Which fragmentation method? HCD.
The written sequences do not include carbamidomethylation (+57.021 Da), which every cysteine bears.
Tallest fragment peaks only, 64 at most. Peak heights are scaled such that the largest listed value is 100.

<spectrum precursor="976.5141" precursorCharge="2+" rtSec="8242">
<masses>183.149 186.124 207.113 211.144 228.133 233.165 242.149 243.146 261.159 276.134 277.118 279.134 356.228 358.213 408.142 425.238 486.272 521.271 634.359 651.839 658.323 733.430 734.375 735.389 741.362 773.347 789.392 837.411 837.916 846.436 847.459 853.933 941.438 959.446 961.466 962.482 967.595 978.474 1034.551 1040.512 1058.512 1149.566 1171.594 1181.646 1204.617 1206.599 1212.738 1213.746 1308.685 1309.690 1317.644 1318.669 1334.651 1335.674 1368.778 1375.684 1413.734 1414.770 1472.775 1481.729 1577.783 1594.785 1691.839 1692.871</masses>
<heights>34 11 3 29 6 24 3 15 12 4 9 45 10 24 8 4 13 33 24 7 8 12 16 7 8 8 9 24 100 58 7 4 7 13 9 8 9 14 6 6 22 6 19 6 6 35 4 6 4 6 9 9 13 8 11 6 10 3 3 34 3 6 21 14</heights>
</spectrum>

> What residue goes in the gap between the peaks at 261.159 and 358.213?
With a residue mass of 97.053, proline (P) matches the gap of 97.054.

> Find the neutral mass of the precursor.
First m/z − 1.00728, then × 2: 1951.014 Da.

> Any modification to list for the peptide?
No.

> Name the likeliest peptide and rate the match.
FIPIFQGDDSVVIGGKPY 0.99

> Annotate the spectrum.
  837.92 y16-NH3 2+
  846.44 y16 2+
  279.13 y2
  1206.60 y12
  1481.73 y14
  183.15 int(IP-CO)
  521.27 y5
  211.14 int(IP)
  233.17 a2
  358.21 b3
  634.36 y6
  1691.84 y16
  243.15 b2-H2O
  486.27 int(PIFQ)
  1334.65 y13
  261.16 b2
  733.43 y7
  186.12 int(GK)
  1413.73 b13-H2O
  356.23 int(IGGK)
  1317.64 y13-NH3
  1318.67 b12
  789.39 y15-NH3 2+
  741.36 y14 2+
  658.32 int(PIFQGD)
  1034.55 y10
  1149.57 y11
  1594.79 y15
  228.13 int(IGG)
  276.13 int(FQ)
  1577.78 y15-NH3

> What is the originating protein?
Kinesin heavy chain isoform 5A (KIF5A, Q12840), residues 30 to 47.